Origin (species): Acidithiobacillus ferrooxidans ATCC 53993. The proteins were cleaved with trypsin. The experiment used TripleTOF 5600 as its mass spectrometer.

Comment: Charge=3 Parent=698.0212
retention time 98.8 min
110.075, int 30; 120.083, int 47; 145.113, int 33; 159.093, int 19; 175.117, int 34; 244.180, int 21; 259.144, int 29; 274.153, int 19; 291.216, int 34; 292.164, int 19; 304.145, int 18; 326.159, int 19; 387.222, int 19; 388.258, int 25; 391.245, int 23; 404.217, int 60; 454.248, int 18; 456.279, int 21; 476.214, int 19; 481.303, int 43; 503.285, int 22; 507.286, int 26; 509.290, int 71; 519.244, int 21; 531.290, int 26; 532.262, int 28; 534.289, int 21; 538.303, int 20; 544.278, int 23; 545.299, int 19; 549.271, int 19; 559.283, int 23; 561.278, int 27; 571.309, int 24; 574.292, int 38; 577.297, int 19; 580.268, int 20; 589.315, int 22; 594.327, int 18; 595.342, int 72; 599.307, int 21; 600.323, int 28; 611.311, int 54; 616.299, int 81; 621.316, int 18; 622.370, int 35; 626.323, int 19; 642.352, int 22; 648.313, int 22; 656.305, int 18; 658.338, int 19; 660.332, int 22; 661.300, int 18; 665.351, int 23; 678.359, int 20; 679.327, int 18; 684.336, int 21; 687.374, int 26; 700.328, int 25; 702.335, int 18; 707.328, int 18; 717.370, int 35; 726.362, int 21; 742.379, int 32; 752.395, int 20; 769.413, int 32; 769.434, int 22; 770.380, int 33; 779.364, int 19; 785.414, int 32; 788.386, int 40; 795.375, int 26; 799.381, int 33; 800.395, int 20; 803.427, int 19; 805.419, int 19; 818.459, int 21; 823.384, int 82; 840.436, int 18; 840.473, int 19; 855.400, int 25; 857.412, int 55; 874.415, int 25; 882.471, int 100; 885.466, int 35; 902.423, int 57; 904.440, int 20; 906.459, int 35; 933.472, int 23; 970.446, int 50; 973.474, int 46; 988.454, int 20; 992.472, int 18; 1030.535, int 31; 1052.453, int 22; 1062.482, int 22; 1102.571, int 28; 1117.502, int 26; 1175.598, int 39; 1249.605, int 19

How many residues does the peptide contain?
It has 17 residues.

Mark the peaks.
y1+	175.117
b3+	509.290
y5+	611.311
b4+	622.370
b10-H2O++	626.323
b5+	769.434
y7+	823.384
b6+	840.473
y9+	1052.453

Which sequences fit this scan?
[iTRAQ4plex]-NLHLFALSNDPDATTYR, probability 99%

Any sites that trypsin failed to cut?
Missed sites: 0.

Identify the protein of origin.
SpoVR family protein (DN052_10850, A0A2W1KNQ6), residues 387 to 403.

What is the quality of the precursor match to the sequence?
The deviation from the calculated m/z of 698.0242 is -4.3 ppm.